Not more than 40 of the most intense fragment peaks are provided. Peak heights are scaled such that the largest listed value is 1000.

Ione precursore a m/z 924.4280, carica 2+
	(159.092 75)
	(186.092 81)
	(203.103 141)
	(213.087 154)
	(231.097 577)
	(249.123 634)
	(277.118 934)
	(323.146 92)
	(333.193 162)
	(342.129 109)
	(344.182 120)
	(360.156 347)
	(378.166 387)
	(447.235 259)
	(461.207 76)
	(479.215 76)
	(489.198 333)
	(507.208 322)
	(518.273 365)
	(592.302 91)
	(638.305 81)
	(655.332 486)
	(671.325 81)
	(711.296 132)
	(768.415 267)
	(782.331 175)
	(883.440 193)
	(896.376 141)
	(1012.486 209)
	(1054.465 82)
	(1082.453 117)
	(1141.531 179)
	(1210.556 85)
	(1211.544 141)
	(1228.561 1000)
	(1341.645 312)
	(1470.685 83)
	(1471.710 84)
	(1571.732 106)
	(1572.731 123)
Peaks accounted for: 333.19 y2; 447.24 y3; 518.27 y4; 655.33 y5; 768.42 y6; 883.44 y7; 1012.49 y8; 1141.53 y9; 1228.56 y10; 1341.65 y11; 671.33 y11(2+); 1470.69 y12; 1571.73 y13; 277.12 b2; 378.17 b3; 507.21 b4; 638.31 y5-17; 1210.56 y10-18; 1211.54 y10-17; 360.16 b3-18; 489.20 b4-18; 249.12 a2; 479.22 a4; 203.10 int(ET-28); 213.09 int(ET-18); 231.10 int(ET); 323.15 int(HAN); 344.18 int(TEI); 159.09 Imm-W; 1572.73 y13 iso1
Ranked matches: {"FETEISEEDIHANWK": 0.99}
Calculated mass: 1846.8374 Da
Mass error: +2.2 ppm
Cleavages seen: 12 of 14
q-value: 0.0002

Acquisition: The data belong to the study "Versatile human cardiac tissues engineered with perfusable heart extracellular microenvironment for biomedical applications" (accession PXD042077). organism=Sus scrofa domesticus. Experimental condition: material: decellularized heart extracellular matrix hydrogel. The peptides come from proteins digested with trypsin. Peptides were fragmented with HCD and the spectra were recorded on Q Exactive HF.